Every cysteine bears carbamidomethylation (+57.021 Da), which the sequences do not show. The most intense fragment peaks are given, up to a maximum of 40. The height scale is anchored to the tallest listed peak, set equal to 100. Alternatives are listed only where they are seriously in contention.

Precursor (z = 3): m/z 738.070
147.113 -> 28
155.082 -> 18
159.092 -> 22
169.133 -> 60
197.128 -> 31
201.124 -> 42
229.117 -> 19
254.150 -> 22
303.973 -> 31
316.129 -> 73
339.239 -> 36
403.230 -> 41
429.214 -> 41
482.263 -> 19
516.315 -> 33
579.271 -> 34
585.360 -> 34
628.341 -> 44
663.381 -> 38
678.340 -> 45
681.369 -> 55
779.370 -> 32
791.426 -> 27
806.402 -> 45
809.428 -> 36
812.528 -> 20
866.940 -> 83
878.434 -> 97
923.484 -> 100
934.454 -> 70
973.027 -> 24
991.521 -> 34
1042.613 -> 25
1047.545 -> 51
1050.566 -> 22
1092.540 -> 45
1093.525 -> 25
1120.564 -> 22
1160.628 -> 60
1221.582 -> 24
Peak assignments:
* 147.11 = y1+
* 585.36 = y5+
* 812.53 = y7+
* 1042.61 = y9+
* 809.43 = y14++
* 866.94 = y15++
* 923.48 = y16++
* 681.37 = y18+++
* 254.15 = int(GPV)
Call: IGPVLDSSCLQTEVKPVLEK, 90%
Modified residues: only the fixed ones
Explained intensity: 25%
Bonds covered: 8 of 19
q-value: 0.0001
Protein match: Protein phosphatase 2, regulatory subunit A, beta a (ppp2r1ba, A5PMV7)
Organism: Danio rerio
Neutral mass: 2211.188 Da
Order taken from the database: I1-G2, P3-V4, S7-Q11, T12-E13, V14-K15, P16-E19
Probably mixed in: WELLQQVDTSTR, charge 2, m/z 738.38; its peaks: b2+ 316.13, b3+ 429.21, y5+ 579.27, y6+ 678.34, y7+ 806.40, y8+ 934.45, y9+ 1047.55, y10+ 1160.63

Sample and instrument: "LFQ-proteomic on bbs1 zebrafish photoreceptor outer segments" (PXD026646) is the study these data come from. Organism(s): Danio rerio. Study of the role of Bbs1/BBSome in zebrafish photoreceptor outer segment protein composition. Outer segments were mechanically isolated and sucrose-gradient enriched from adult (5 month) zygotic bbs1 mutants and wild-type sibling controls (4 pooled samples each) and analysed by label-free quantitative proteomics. The sample: material: photoreceptor outer segments (retina); genotype: bbs1 knockout; time: adult, 5 months; extract: sucrose gradient enriched outer segments. Enzymatic digestion was performed using trypsin. These are HCD spectra acquired on Q Exactive HF.